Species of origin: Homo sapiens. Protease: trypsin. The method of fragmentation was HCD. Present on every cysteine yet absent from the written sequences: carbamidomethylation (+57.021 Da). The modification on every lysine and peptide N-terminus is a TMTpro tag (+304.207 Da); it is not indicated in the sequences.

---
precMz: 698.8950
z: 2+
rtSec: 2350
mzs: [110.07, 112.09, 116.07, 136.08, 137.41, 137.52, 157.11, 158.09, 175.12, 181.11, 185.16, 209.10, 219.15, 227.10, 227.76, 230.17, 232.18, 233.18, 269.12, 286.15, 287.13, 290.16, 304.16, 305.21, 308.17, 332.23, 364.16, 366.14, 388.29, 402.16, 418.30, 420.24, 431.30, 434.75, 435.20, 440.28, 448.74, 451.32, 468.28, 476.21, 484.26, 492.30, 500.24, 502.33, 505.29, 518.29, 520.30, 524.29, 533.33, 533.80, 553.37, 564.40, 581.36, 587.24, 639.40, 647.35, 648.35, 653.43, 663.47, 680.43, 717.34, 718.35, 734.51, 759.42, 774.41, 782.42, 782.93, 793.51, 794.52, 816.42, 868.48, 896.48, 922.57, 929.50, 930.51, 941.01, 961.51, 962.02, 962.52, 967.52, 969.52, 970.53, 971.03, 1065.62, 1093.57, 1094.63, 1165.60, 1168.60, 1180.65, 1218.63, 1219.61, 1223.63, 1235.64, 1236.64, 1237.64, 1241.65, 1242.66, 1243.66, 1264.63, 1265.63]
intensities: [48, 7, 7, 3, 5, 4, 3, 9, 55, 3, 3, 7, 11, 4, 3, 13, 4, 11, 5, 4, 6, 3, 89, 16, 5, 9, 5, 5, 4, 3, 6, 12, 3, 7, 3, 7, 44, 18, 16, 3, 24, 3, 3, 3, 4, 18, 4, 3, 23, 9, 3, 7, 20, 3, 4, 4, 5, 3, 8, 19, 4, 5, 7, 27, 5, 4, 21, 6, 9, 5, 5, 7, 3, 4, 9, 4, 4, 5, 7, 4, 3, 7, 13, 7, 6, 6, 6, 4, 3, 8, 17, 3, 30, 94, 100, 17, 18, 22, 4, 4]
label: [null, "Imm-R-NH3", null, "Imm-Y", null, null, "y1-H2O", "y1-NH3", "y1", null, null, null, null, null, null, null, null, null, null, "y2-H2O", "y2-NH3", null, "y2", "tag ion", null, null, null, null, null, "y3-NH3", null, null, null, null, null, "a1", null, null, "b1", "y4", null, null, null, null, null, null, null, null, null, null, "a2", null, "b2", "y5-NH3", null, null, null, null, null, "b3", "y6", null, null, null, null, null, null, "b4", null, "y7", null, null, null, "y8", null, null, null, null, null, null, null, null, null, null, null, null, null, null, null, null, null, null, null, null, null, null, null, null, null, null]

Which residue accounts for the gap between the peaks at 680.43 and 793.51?
The gap comes to 113.08. The residue that fits is leucine or isoleucine (L/I), residue mass 113.08.

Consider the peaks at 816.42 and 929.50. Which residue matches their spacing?
The gap comes to 113.08. The residue that fits is leucine or isoleucine (L/I), residue mass 113.08.

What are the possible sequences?
YLVIQGDER
Estimated probability: 99%